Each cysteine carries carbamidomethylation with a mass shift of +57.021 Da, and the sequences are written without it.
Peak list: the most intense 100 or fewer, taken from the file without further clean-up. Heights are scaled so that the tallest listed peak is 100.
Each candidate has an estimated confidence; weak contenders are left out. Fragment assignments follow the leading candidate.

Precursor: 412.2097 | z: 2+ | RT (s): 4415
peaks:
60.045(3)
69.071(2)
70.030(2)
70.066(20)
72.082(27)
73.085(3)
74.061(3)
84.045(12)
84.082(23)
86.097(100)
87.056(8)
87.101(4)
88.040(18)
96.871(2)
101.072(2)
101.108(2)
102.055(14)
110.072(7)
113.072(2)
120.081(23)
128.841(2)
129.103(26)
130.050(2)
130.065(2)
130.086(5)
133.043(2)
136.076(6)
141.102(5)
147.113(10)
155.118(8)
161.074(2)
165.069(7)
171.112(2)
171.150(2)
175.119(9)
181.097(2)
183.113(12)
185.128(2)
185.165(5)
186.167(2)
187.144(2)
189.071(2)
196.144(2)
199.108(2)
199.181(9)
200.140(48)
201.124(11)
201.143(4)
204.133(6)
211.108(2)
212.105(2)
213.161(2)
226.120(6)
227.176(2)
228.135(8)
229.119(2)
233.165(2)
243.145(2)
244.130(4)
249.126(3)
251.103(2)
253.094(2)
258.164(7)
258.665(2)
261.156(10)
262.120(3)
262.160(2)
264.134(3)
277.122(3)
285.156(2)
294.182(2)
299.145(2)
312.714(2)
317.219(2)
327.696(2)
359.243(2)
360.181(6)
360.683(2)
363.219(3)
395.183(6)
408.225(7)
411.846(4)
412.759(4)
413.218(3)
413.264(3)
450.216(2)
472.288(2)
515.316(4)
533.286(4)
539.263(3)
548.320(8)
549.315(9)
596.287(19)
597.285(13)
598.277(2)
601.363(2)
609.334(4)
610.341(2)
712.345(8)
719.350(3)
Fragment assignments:
147.113	y1 +K
261.156	y2 +N
408.225	y3 +F
539.263	y4 +M
596.287	y5 +G
228.135	b2 +NL
285.156	b3 +G
129.103	y1-H2O
130.086	y1-NH3
243.145	y2-H2O
244.130	y2-NH3
211.108	b2-NH3
87.056	a1
200.140	a2
84.082	Imm-K-NH3
86.097	Imm-L/I
101.108	Imm-K
120.081	Imm-F
87.101	Imm-L/I isotope
201.143	a2 isotope
262.160	y2 isotope
597.285	y5 isotope
Best candidate: NLGMFNK 98%
PTMs: none; Formula: C36H58N10O10S; Monoisotopic mass: 822.4058 Da; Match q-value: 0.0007; Protein match: Enhancer of mRNA-decapping protein 3 (EDC3, P39998); Protein's organism: Saccharomyces cerevisiae

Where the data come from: The sample comes from Saccharomyces cerevisiae. FLAG-tagged Xrn1 interactome affinity purified from yeast, separated by SDS-PAGE, in-gel trypsin digestion, LC-MS/MS on Q Exactive. The sample: treatment: anti-FLAG pull-down (bait Xrn1-FLAG); extract: SDS-PAGE in-gel tryptic digest. The proteins had been digested by trypsin. Instrument and fragmentation method: Q Exactive, HCD.